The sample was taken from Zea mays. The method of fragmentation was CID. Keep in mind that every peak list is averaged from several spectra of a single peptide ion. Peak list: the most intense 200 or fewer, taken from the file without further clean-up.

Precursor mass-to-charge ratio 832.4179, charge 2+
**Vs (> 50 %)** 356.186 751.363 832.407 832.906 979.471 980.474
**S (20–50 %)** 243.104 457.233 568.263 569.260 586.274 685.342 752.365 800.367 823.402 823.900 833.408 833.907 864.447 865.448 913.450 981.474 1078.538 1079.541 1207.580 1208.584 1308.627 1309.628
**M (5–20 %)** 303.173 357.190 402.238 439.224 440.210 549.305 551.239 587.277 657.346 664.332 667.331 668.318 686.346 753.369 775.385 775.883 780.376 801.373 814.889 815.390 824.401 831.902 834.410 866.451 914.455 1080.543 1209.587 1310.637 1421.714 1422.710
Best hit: NQLTEVDISDFVAGR
Certainty: 0.99
Mods: none; Bond coverage: 12 of 14; Residues the ladder does not order: A13-R15
Fragment matches: y3 303.17; y4 402.24; y5 549.31; y6 664.33; y7 751.36; y8 864.45; y9 979.47; y10 1078.54; y11 1207.58; y12 1308.63; y13 1421.71; y14 2+ 775.39; b2 243.10; b3 356.19; b4 457.23; b5 586.27; b6 685.34; b7 800.37; b8 913.45; b4-H2O 439.22; b4-NH3 440.21; b5-H2O 568.26; b6-H2O 667.33; b6-NH3 668.32; a6 657.35; p-H2O 2+ 823.40; p-NH3 2+ 823.90; p 2+ 832.41; b3 M+1 357.19; b5-H2O M+1 569.26; b5 M+1 587.28; b6 M+1 686.35; y7 M+1 752.37; y7 M+2 753.37; y14 2+ M+1 775.88; b7 M+1 801.37; p-NH3 2+ M+1 824.40; p 2+ M+1 832.91; p 2+ M+2 833.41; p 2+ M+3 833.91; y8 M+1 865.45; y8 M+2 866.45; b8 M+1 914.46; y9 M+1 980.47; y9 M+2 981.47; y10 M+1 1079.54; y10 M+2 1080.54; y11 M+1 1208.58; y11 M+2 1209.59; y12 M+1 1309.63; y12 M+2 1310.64; y13 M+1 1422.71